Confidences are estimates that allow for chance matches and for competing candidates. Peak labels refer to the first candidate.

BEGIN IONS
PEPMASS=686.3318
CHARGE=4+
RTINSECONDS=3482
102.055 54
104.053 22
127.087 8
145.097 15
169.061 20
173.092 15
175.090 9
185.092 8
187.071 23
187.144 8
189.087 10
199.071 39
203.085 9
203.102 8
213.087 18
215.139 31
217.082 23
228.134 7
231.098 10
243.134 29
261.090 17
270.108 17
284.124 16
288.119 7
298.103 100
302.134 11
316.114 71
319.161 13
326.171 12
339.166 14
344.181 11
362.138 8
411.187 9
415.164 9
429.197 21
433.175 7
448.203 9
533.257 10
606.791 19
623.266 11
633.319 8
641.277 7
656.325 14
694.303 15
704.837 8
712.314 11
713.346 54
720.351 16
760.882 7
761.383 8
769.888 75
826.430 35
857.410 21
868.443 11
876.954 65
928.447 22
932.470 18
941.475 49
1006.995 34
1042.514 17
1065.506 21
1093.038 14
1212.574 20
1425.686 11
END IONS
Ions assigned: immonium E (102.055), immonium M (104.053), int. TA-CO (145.097), b2-H2O (169.061), int. TA (173.092), int. AM-CO (175.090), b2 (187.071), int. TL-CO (187.144), int. SE-CO (189.087), int. SE-H2O (199.071), int. AM (203.085), int. ET-CO (203.102), int. ET-H2O (213.087), int. TL (215.139), int. SE (217.082), int. IN (228.134), int. ET (231.098), int. EL (243.134), int. ME (261.090), a3 (288.119), b3-H2O (298.103), y3-NH3 (302.134), b3 (316.114), y3 (319.161), int. LET-H2O (326.171), int. LET (344.181), int. MET (362.138), b4-H2O (411.187), b4 (429.197), int. ETAM (433.175), y4 (448.203), y10^2+ (533.257), y11^2+ (606.791), y6 (633.319), b6-H2O (641.277), y12^2+ (656.325), y13-NH3^2+ (704.837), b7-H2O (712.314), y13^2+ (713.346), y7 (720.351), y14-H2O^2+ (760.882), y14-H2O^2+ isotope (761.383), y14^2+ (769.888), y15^2+ (826.430), y8 (857.410), y16-NH3^2+ (868.443), y16^2+ (876.954), y9 (928.447), y17-H2O^2+ (932.470), y17^2+ (941.475), y18^2+ (1006.995), y19^2+ (1042.514), y10 (1065.506), y20^2+ (1093.038), y11 (1212.574), y13 (1425.686)
ID: (+42.01)-GSELETAMETLINVFHAHSGKEGDK 99%
Modifications: acetylation on the N-terminus
Mass error: +0.5 ppm
Cleavages seen: 20 of 24
Organism: Homo sapiens
Observed mass: 2741.298 Da
Stretches of unproven order: G1-S2, G20-K21, G23-K25

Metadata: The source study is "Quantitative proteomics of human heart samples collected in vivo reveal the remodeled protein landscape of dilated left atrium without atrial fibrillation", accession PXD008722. Species of origin: Homo sapiens. The peptides come from proteins digested with trypsin. Precursors were fragmented using HCD; instrument: Q Exactive.